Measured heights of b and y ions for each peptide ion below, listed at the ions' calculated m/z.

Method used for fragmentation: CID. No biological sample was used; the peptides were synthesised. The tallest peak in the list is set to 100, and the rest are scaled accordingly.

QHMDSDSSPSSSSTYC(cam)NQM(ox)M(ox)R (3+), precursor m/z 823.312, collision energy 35
266.125 1 b(2)
300.116 2 b(5)^2
322.154 9 y(2)
356.149 1 y(5)^2
357.629 3 b(6)^2
397.165 6 b(3)
401.145 1 b(7)^2
436.165 5 y(6)^2
469.190 21 y(3)
517.696 12 y(7)^2
536.704 7 b(10)^2
568.220 15 y(8)^2
580.220 6 b(11)^2
597.248 12 y(4)
611.736 17 y(9)^2
623.736 9 b(12)^2
655.252 15 y(10)^2
667.252 3 b(13)^2
711.291 35 y(5)
714.251 14 b(6)
717.776 13 b(14)^2
742.284 2 y(12)^2
790.811 100 y(13)^2
799.307 24 b(15)^2
801.283 38 b(7)
834.327 10 y(14)^2
871.322 77 y(6)
877.843 5 y(15)^2
879.323 3 b(16)^2
888.315 17 b(8)
936.344 16 b(17)^2
985.368 3 b(9)
1000.373 24 b(18)^2
1034.385 27 y(7)
1036.385 7 y(18)^2
1072.400 1 b(10)
1073.891 14 b(19)^2
1101.906 3 y(19)^2
1135.433 8 y(8)
1147.409 1 b(20)^2
1159.432 3 b(11)
1222.465 8 y(9)
1246.464 6 b(12)
1309.497 3 y(10)
1333.496 2 b(13)
1434.544 2 b(14)
1580.614 6 y(13)
1597.607 4 b(15)

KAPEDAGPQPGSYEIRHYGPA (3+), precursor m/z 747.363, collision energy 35
244.129 2 y(3)
297.192 1 b(3)
383.690 1 b(8)^2
407.193 8 y(4)
407.222 8 y(7)^2
426.235 1 b(4)
496.246 1 b(10)^2
524.757 2 b(11)^2
541.262 10 b(5)
544.251 4 y(5)
553.275 4 y(9)^2
568.273 3 b(12)^2
596.791 4 y(10)^2
612.299 5 b(6)
625.302 4 y(11)^2
669.320 11 b(7)
673.828 44 y(12)^2
700.353 8 y(6)
714.326 7 b(14)^2
737.857 27 y(13)^2
766.373 3 b(8)
786.384 8 y(14)^2
813.437 8 y(7)
814.894 21 y(15)^2
848.918 8 b(16)^2
850.413 31 y(16)^2
894.432 17 b(9)
907.926 16 y(17)^2
917.448 26 b(17)^2
942.479 8 y(8)
991.484 2 b(10)
998.979 22 b(18)^2
1020.974 100 y(19)^2
1027.490 22 b(19)^2
1056.493 29 y(20)^2
1076.016 1 b(20)^2
1105.542 5 y(9)
1135.538 1 b(12)
1192.575 2 y(10)
1249.596 2 y(11)
1346.649 9 y(12)
1427.644 1 b(14)
1571.760 1 y(14)
1628.782 1 y(15)
1699.819 1 y(16)

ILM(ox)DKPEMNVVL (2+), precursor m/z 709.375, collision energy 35
227.175 2 b(2)
231.170 8 y(2)
374.211 2 b(3)
422.218 1 b(7)^2
444.282 2 y(4)
465.260 2 y(8)^2
489.238 4 b(4)
522.773 1 y(9)^2
544.759 8 b(9)^2
594.294 85 b(10)^2
596.291 6 y(10)^2
617.333 19 b(5)
643.828 100 b(11)^2
652.833 8 y(11)^2
801.417 3 y(7)
843.428 1 b(7)
929.512 3 y(8)
974.469 3 b(8)
1044.539 3 y(9)
1088.511 1 b(9)
1187.580 28 b(10)
1191.575 2 y(10)

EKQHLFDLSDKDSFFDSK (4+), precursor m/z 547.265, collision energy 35
175.090 1 y(3)^2
175.092 1 b(4)^3
193.605 1 b(3)^2
234.145 68 y(2)
248.624 1 y(4)^2
258.145 1 b(2)
262.135 1 b(4)^2
300.152 1 b(7)^3
318.677 1 b(5)^2
322.158 1 y(5)^2
325.159 1 y(8)^3
349.172 2 y(3)
363.501 1 y(9)^3
365.674 1 y(6)^2
386.203 1 b(3)
392.211 1 b(6)^2
392.512 1 y(10)^3
405.200 1 b(10)^3
423.187 2 y(7)^2
430.207 2 y(11)^3
447.898 1 b(11)^3
449.725 4 b(7)^2
468.549 1 y(12)^3
486.240 4 b(12)^3
487.235 7 y(8)^2
496.240 9 y(4)
506.267 8 b(8)^2
515.251 11 b(13)^3
517.572 5 y(13)^3
523.262 7 b(4)
549.783 1 b(9)^2
555.267 3 y(14)^3
564.274 1 b(14)^3
588.264 16 y(10)^2
600.953 6 y(15)^3
607.296 9 b(10)^2
613.297 2 b(15)^3
636.346 8 b(5)
643.309 9 y(5)
643.639 9 y(16)^3
644.806 16 y(11)^2
651.639 100 b(16)^3
671.344 4 b(11)^2
680.650 3 b(17)^3
686.337 2 y(17)^3
702.320 30 y(12)^2
728.857 1 b(12)^2
730.341 10 y(6)
772.373 1 b(13)^2
775.854 30 y(13)^2
783.415 1 b(6)
832.396 5 y(14)^2
845.368 11 y(7)
898.442 1 b(7)
900.926 1 y(15)^2
919.441 1 b(15)^2
973.463 1 y(8)
976.955 1 b(16)^2
1011.526 1 b(8)
1020.471 1 b(17)^2
1088.490 1 y(9)
1098.558 1 b(9)
1175.521 1 y(10)
1213.585 1 b(10)
1288.606 1 y(11)

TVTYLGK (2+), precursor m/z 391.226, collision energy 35
147.113 1 y(1)
201.123 27 b(2)
204.134 1 y(2)
291.168 1 y(5)^2
302.171 2 b(3)
317.218 1 y(3)
340.703 1 y(6)^2
465.234 1 b(4)
480.282 3 y(4)
578.318 1 b(5)
581.329 100 y(5)
635.340 1 b(6)
680.398 1 y(6)

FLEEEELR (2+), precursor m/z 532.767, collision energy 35
175.119 2 y(1)
261.160 32 b(2)
273.648 1 y(4)^2
288.203 8 y(2)
390.202 8 b(3)
402.690 1 y(6)^2
417.246 6 y(3)
459.232 3 y(7)^2
519.245 5 b(4)
546.288 11 y(4)
648.288 2 b(5)
675.331 25 y(5)
777.330 3 b(6)
804.373 100 y(6)
890.414 3 b(7)
917.457 4 y(7)

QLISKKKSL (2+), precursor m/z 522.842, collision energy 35
219.134 21 y(2)
238.166 1 y(4)^2
242.150 38 b(2)
345.729 13 y(6)^2
347.229 38 y(3)
349.732 3 b(6)^2
355.234 32 b(3)
402.271 19 y(7)^2
413.779 62 b(7)^2
442.266 9 b(4)
457.295 38 b(8)^2
458.813 46 y(8)^2
475.324 31 y(4)
570.361 7 b(5)
603.419 15 y(5)
690.451 67 y(6)
698.456 16 b(6)
803.535 100 y(7)
826.551 18 b(7)
913.583 1 b(8)
916.619 22 y(8)

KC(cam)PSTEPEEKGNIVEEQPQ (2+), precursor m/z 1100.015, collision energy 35
372.188 1 y(3)
386.186 1 b(3)
473.218 1 b(4)
501.230 1 y(4)
571.296 1 y(10)^2
574.265 1 b(5)
622.285 1 b(11)^2
630.273 2 y(5)
679.306 1 b(12)^2
700.339 1 y(12)^2
703.308 15 b(6)
729.341 3 y(6)
735.848 1 b(13)^2
748.865 1 y(13)^2
785.383 2 b(14)^2
800.361 2 b(7)
813.386 1 y(14)^2
842.425 1 y(7)
849.904 5 b(15)^2
907.426 1 y(16)^2
914.425 11 b(16)^2
929.403 9 b(8)
955.953 20 y(17)^2
956.468 20 y(8)
978.454 100 b(17)^2
1013.490 2 y(9)
1026.981 18 b(18)^2
1035.968 16 y(18)^2
1058.446 12 b(9)
1141.585 8 y(10)
1186.541 12 b(10)
1243.562 2 b(11)
1270.627 6 y(11)
1357.605 3 b(12)
1399.670 1 y(12)
1470.689 12 b(13)
1496.723 34 y(13)
1569.758 17 b(14)
1625.765 3 y(14)
1698.800 10 b(15)
1726.813 2 y(15)
1813.845 1 y(16)
1827.843 17 b(16)
1910.898 10 y(17)
1955.901 21 b(17)

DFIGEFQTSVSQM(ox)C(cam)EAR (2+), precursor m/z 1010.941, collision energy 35
375.199 3 y(3)
376.187 4 b(3)
433.208 2 b(4)
535.229 14 y(4)
542.232 1 y(9)^2
562.251 7 b(5)
682.265 21 y(5)
709.319 11 b(6)
730.319 4 y(12)^2
810.323 17 y(6)
823.351 21 y(14)^2
837.378 15 b(7)
879.893 9 y(15)^2
897.355 100 y(7)
938.425 22 b(8)
953.427 4 y(16)^2
996.424 17 y(8)

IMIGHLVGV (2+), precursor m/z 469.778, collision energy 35
175.108 18 y(2)
245.132 37 b(2)
274.176 2 y(3)
276.652 1 b(5)^2
291.174 1 y(6)^2
333.194 1 b(6)^2
347.716 7 y(7)^2
358.216 4 b(3)
382.728 4 b(7)^2
387.260 2 y(4)
411.239 3 b(8)^2
413.236 4 y(8)^2
415.237 1 b(4)
524.319 2 y(5)
552.296 3 b(5)
581.341 21 y(6)
665.380 6 b(6)
694.425 100 y(7)
764.449 50 b(7)
821.470 8 b(8)
825.465 9 y(8)

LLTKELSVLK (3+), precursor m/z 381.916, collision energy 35
130.602 2 y(2)^2
223.652 1 y(4)^2
228.663 6 b(4)^2
260.197 8 y(2)
328.223 2 b(3)
344.716 1 y(6)^2
349.726 4 b(6)^2
359.265 12 y(3)
393.242 2 b(7)^2
408.763 4 y(7)^2
442.776 1 b(8)^2
459.287 100 y(8)^2
499.318 2 b(9)^2
515.829 75 y(9)^2
559.381 7 y(5)
585.361 3 b(5)
688.424 14 y(6)
698.445 2 b(6)
785.477 1 b(7)
816.519 1 y(7)
884.545 1 b(8)
917.567 1 y(8)

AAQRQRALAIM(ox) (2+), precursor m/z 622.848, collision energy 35
271.140 2 b(3)
278.154 1 b(5)^2
279.137 8 y(2)
350.174 3 y(3)
356.204 8 b(6)^2
391.723 3 b(7)^2
409.731 4 y(7)^2
427.241 6 b(4)
448.265 11 b(8)^2
463.258 5 y(4)
483.783 39 b(9)^2
487.782 4 y(8)^2
534.296 5 y(5)
540.325 100 b(10)^2
555.300 18 b(5)
587.330 16 y(10)^2
690.397 5 y(6)
711.401 6 b(6)
782.438 3 b(7)
818.455 9 y(7)
895.522 1 b(8)
966.559 2 b(9)
1079.643 19 b(10)
1102.615 1 y(9)

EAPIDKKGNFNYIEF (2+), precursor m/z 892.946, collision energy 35
295.129 2 y(2)
298.140 2 b(3)
391.724 1 b(7)^2
408.213 2 y(3)
411.224 2 b(4)
420.235 1 b(8)^2
477.256 1 b(9)^2
526.251 4 b(5)
566.277 2 y(9)^2
571.276 5 y(4)
607.812 2 b(11)^2
630.325 17 y(10)^2
654.346 5 b(6)
685.319 4 y(5)
687.838 8 y(11)^2
689.344 4 b(12)^2
744.380 3 y(12)^2
745.886 20 b(13)^2
782.441 7 b(7)
792.906 100 y(13)^2
810.407 53 b(14)^2
828.425 47 y(14)^2
832.388 3 y(6)
839.462 5 b(8)
946.430 1 y(7)
953.505 5 b(9)
1003.452 5 y(8)
1100.573 9 b(10)
1131.547 15 y(9)
1214.616 8 b(11)
1259.642 39 y(10)
1374.669 12 y(11)
1377.680 5 b(12)
1487.753 1 y(12)
1490.764 3 b(13)
1584.806 3 y(13)
1655.843 1 y(14)